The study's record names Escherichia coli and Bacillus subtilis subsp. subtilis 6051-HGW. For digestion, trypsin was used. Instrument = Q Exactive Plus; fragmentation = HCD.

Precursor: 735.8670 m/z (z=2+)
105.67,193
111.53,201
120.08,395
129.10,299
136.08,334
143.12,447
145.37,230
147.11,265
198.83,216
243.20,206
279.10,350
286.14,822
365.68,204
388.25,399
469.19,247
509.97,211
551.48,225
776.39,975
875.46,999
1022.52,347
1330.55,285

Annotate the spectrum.
- y1+ +K, 147.11
- y4+ +GAL, 388.25
- y7+ +C(cam)VE, 776.39
- y8+ +V, 875.46
- y9+ +F, 1022.52
- b3+ +GLD, 286.14
- y1-H2O+, 129.10
- a2+, 143.12
- Imm-F, 120.08
- Imm-Y, 136.08

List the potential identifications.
{"GLDYFVC(cam)VEGALK": "99%"}

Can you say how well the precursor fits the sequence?
Against the calculated m/z of 735.8685, the error is -2.0 ppm.

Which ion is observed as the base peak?
For m/z 875.46, the assignment is y8+: the last 8 residues (VCVEGALK), charge 1+.

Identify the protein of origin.
Glutamine--fructose-6-phosphate aminotransferase [isomerizing] (glmS, P0CI73, Bacillus subtilis), residues 469 to 481.

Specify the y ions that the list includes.
y1, y4, y7, y8 and y9.